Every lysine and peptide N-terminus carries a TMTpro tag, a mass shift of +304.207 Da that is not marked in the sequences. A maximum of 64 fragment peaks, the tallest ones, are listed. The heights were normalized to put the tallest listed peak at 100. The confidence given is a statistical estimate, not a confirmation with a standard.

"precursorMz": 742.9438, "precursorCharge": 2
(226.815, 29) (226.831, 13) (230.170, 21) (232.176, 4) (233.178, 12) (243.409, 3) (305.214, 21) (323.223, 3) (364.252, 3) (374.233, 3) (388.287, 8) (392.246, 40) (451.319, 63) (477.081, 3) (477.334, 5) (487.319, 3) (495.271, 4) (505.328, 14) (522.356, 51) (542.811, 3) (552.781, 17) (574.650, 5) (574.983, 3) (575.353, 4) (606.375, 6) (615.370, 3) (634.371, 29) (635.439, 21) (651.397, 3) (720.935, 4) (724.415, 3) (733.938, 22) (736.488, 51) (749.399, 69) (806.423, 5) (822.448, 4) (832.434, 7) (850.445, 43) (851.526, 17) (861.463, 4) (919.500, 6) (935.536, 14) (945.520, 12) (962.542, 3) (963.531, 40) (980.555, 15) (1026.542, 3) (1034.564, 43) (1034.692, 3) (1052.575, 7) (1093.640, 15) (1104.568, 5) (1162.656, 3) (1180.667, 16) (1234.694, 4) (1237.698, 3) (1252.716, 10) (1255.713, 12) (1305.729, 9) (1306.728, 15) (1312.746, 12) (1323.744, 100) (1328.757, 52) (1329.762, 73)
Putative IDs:
  SLEDTLAK, 0.99
Mods: only the fixed ones
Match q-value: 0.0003
Species: Bdellovibrio bacteriovorus
Observed mass: 1483.873 Da
Order not fixed by the main ion series: none
Identified fragments: {"y(1)": 451.319, "y(2)": 522.356, "y(3)": 635.439, "y(4)": 736.488, "y(6)": 980.555, "y(7)": 1093.640, "b(1)": 392.246, "b(2)": 505.328, "b(3)": 634.371, "b(4)": 749.399, "b(5)": 850.445, "b(6)": 963.531, "b(7)": 1034.564, "y(6)-H2O": 962.542, "b(2)-H2O": 487.319, "b(5)-H2O": 832.434, "b(6)-H2O": 945.520, "a(1)": 364.252, "a(2)": 477.334, "a(3)": 606.375, "a(5)": 822.448, "a(6)": 935.536, "p-H2O++": 733.938, "whole tag": 305.214}

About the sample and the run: Taxon: Bdellovibrio bacteriovorus HD100. Peptides were produced with trypsin as the protease. Spectra were acquired on Orbitrap Fusion Lumos.